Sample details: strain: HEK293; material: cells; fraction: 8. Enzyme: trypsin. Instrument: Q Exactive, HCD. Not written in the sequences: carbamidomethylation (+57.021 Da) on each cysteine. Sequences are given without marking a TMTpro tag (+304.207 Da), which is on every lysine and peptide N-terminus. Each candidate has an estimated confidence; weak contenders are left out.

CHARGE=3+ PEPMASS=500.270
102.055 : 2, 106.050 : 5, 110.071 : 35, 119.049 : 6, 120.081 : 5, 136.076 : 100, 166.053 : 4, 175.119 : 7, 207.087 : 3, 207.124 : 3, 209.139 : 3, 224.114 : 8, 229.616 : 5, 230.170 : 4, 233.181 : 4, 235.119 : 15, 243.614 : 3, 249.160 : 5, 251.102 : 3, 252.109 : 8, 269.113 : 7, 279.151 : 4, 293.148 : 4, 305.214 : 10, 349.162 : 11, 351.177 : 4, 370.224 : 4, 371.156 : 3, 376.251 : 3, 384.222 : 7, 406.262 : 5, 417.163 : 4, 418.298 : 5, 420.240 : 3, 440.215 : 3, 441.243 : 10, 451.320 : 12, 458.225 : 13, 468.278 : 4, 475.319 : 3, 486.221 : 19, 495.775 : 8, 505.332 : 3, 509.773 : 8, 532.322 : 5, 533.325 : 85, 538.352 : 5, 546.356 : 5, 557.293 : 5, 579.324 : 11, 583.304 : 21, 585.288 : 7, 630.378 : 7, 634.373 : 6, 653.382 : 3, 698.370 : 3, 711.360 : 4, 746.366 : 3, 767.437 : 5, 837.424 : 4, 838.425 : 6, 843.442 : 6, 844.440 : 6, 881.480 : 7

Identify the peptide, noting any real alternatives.
LDPHNHVLYS - 0.99

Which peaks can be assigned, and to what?
106.050 (y1); 110.071 (imm H); 136.076 (imm Y); 207.124 (PH-CO internal); 224.114 (HN-CO internal); 235.119 (PH internal); 251.102 (y2-H2O); 252.109 (HN internal); 269.113 (y2); 305.214 (cleaved tag); 349.162 (PHN internal); 351.177 (NHV internal); 384.222 (b4^2+); 418.298 (b1); 441.243 (b5^2+); 486.221 (PHNH internal); 505.332 (a2); 509.773 (b6^2+); 533.325 (b2); 585.288 (PHNHV internal); 630.378 (b3); 698.370 (PHNHVL internal); 767.437 (b4); 881.480 (b5)

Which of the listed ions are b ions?
b1, b2, b3, b4, b5 and b6.